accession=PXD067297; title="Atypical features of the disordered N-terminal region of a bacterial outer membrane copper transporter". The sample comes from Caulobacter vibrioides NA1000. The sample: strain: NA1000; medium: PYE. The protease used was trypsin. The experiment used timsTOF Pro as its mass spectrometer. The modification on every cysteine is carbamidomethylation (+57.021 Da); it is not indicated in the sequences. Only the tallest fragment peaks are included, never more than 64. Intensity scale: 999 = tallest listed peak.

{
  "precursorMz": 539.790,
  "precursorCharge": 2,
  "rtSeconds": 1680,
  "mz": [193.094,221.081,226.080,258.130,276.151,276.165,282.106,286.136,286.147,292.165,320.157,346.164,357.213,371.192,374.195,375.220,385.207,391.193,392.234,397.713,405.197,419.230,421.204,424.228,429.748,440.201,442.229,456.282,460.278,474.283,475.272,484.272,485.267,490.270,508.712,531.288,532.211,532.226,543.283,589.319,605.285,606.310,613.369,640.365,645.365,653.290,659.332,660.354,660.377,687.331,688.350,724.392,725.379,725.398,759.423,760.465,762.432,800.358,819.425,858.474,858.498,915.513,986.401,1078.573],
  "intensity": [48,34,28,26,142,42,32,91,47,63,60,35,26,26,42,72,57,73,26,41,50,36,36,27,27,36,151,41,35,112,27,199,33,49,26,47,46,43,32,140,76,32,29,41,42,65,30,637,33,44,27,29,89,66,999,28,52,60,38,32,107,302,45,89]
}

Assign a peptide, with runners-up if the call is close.
YGVVADVVKE (firm)

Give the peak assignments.
y2 +KE at 276.151 | y3 +V at 375.220 | y5 +DV at 589.319 | y6 +A at 660.354 | y7 +V at 759.423 | y8 +V at 858.498 | y8^2 at 429.748 | y9 +G at 915.513 | b3 +YGV at 320.157 | b4 +V at 419.230 | b5 +A at 490.270 | b6 +D at 605.285 | y3-H2O at 357.213 | y4-H2O at 456.282 | a2 at 193.094 | a3 at 292.165 | precursor-NH3^2 at 531.288 | precursor at 1078.573 | int VAD at 286.136 | int VVAD at 385.207

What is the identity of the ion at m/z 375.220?
The ion at m/z 375.220 is y3, corresponding to the last 3 residues (VKE), charge 1+.

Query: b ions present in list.
b3, b4, b5 and b6.

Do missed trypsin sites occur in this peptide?
1 (after K9).